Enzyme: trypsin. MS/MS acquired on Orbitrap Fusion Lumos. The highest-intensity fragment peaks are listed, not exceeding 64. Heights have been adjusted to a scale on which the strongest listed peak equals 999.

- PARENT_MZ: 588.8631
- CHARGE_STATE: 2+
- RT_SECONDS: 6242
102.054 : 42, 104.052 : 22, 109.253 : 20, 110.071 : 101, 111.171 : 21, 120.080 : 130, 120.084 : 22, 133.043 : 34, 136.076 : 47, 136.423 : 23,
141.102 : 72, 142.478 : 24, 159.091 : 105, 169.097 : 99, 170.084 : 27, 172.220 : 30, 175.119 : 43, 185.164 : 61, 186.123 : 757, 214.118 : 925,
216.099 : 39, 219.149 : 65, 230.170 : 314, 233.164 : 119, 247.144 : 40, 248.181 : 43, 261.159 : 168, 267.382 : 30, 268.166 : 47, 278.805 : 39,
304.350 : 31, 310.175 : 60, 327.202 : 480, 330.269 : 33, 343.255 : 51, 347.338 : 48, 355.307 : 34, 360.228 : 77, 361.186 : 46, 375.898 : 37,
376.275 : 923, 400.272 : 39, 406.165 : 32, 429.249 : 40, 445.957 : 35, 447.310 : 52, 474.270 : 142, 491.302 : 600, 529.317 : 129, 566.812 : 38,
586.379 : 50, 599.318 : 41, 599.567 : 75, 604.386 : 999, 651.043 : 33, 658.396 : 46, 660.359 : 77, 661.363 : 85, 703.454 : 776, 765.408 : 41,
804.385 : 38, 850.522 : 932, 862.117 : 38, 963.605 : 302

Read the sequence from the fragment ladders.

Precursor at m/z 588.8631 and 2+, hence neutral mass 1175.712 Da.

Start at 19.018 (water plus a proton) and follow the y series from the C-terminus:
y1 376.275: +357.257 = K(+229.16)
y2 491.302: +115.027 = D
y3 604.386: +113.084 = L/I
y4 703.454: +99.068 = V
y5 850.522: +147.068 = F
y6 963.605: +113.083 = L/I
From: last y ion; to: whole peptide (MH+); difference: 213.11 = a gap consistent with G + R, or N + V

b ladder (N-terminus first), start = proton (1.007):
b2 214.118: +213.111 = a gap consistent with G + R, or N + V
b3 327.202: +113.084 = L/I
b4 474.270: +147.068 = F

These singly charged ions give only part of the sequence: [gap 213.111]LFVLDK[TMT6plex]. I and L are not distinguished.

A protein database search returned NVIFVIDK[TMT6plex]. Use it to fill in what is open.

Gap 213.111 -> NV (213.111)
Its calculated mass is 1175.712 Da, and the precursor gives 1175.712.

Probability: 99%
Peak annotations: y3 604.386, y5 850.522, b2 214.118, y1 376.275, y4 703.454, a2 186.123, y2 491.302, b3 327.202, cleaved tag 230.170, y6 963.605, int(IF) 261.159, b4 474.270, Imm-F 120.080, int(IF-CO) 233.164, int(VIF) 360.228, int(FV-CO) 219.149, b3-NH3 310.175, y3-H2O 586.379, int(FV) 247.144